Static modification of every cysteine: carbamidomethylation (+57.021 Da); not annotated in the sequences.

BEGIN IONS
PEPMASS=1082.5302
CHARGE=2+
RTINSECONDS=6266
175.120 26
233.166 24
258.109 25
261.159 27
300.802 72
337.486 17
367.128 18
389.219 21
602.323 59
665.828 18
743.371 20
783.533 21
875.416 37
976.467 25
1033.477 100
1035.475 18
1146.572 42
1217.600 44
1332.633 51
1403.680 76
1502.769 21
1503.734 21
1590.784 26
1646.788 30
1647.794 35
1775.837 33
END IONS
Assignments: {"175.12": "y1+ +R", "602.32": "y5+", "875.42": "y8+ +GTD", "976.47": "y9+ +T", "1033.48": "y10+ +G", "1146.57": "y11+ +L", "1217.60": "y12+ +A", "1332.63": "y13+ +D", "1403.68": "y14+ +A", "1502.77": "y15+ +V", "1646.79": "y17+ +GS", "1775.84": "y18+ +E", "261.16": "b2+ +LF", "389.22": "b3+ +Q", "743.37": "b7-H2O+", "233.17": "a2+", "258.11": "QE internal", "1647.79": "y17+ 13C"}
Proposed peptide: LFQEGSVADALGTGTDGQIER, secure, 99%
Formula: C91H146N26O35
Monoisotopic mass: 2163.0444 Da
Precursor mass error: +0.7 ppm
Share of listed intensity explained: 77%
Cleavages seen: 13 of 20
Taxon: Rattus norvegicus
Measured neutral mass: 2163.046 Da

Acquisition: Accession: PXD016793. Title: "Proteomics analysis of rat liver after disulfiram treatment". The sample derives from Rattus norvegicus. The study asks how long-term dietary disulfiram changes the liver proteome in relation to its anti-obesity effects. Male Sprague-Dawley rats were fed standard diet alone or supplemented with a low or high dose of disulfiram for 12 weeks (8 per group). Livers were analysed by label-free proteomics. The sample: strain: Sprague-Dawley; material: liver; treatment: none (standard diet alone); dose: 0 mg/kg body weight; medium: standard diet; time: 12 weeks. Protease for the digest: trypsin. Spectra were recorded on Q Exactive using HCD fragmentation.